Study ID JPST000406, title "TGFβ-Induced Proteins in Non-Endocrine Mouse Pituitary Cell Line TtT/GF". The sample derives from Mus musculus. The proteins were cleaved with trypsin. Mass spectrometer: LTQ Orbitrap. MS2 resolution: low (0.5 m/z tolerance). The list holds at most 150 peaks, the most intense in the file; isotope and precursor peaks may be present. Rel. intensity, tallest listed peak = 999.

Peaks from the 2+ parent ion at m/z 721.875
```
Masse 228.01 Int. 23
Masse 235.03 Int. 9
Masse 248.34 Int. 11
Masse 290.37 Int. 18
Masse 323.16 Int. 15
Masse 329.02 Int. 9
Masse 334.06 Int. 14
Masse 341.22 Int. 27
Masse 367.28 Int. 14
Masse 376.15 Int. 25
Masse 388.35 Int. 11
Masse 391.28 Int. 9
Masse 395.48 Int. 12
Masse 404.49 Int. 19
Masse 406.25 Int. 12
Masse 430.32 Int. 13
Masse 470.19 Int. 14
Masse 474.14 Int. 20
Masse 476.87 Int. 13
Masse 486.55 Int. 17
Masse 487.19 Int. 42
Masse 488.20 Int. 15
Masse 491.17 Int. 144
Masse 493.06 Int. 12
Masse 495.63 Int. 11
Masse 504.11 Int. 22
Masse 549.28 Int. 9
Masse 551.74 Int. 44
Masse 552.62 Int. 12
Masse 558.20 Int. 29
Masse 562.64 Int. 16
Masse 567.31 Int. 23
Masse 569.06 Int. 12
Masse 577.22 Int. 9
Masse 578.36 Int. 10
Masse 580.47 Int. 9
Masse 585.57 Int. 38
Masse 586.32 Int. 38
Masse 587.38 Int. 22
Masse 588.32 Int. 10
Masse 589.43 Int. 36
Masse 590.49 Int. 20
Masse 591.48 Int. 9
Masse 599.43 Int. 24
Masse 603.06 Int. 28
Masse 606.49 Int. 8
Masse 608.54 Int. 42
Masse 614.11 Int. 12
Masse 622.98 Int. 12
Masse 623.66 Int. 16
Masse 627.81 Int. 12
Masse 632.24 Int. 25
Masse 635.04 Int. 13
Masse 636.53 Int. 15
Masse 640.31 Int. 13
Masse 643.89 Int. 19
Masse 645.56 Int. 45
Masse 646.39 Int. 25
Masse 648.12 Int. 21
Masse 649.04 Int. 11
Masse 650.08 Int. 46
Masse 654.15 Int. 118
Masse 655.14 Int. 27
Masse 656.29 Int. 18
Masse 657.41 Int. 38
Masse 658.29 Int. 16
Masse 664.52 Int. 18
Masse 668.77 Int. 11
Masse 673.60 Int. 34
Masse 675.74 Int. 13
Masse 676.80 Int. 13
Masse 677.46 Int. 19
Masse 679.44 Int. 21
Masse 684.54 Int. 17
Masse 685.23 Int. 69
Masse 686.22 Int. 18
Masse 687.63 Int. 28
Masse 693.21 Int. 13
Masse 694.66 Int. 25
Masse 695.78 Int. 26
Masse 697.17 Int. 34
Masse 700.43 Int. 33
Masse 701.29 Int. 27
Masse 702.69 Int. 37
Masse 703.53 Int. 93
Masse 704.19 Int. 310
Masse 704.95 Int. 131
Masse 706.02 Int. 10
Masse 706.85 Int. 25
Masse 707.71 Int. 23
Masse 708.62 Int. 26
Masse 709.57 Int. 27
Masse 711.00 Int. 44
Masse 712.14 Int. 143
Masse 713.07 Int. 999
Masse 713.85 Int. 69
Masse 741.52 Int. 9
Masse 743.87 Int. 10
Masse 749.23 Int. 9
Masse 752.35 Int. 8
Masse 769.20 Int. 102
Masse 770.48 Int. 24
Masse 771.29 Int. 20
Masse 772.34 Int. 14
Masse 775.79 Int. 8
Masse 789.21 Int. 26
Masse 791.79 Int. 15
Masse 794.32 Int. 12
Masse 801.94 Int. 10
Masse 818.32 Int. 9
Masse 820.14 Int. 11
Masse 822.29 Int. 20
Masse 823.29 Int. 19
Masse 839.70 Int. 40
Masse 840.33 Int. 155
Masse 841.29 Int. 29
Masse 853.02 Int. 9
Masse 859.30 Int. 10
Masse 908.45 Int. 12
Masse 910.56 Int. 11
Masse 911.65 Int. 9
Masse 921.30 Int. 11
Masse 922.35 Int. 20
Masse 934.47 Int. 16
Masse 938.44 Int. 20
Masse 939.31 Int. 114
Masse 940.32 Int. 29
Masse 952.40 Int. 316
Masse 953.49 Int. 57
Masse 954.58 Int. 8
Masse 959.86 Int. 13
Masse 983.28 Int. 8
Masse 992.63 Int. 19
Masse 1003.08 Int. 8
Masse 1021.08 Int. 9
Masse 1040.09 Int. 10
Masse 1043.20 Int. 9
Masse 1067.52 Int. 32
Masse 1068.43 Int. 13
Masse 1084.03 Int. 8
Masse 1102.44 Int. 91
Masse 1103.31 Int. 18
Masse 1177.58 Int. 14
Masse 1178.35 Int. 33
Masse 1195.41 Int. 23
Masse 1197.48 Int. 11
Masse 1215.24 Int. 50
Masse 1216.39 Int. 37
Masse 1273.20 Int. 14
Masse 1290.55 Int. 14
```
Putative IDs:
1) QVLYVADSYNHK[Label:13C(6)]	99%
Modified residues: a heavy SILAC label on K12; Monoisotopic mass: 1441.7297 Da; Intensity explained: 36%; Bonds covered: 7 of 11; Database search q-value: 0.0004; Protein: NHL repeat-containing protein 2 (Nhlrc2, Q8BZW8); Position in protein: 487-498; Observed mass: 1441.735 Da
What each peak is:
- 567.31: y4
- 654.15: y5
- 769.20: y6
- 840.33: y7
- 939.31: y8
- 1102.44: y9
- 551.74: y9++
- 228.01: b2
- 341.22: b3
- 504.11: b4
- 789.21: b7
- 822.29: y7-H2O
- 922.35: y8-NH3
- 487.19: b4-NH3
- 586.32: b5-NH3
- 713.07: precursor-H2O++
- 488.20: b4-NH3 iso1
- 655.14: y5 iso1
- 841.29: y7 iso1
- 940.32: y8 iso1
- 1103.31: y9 iso1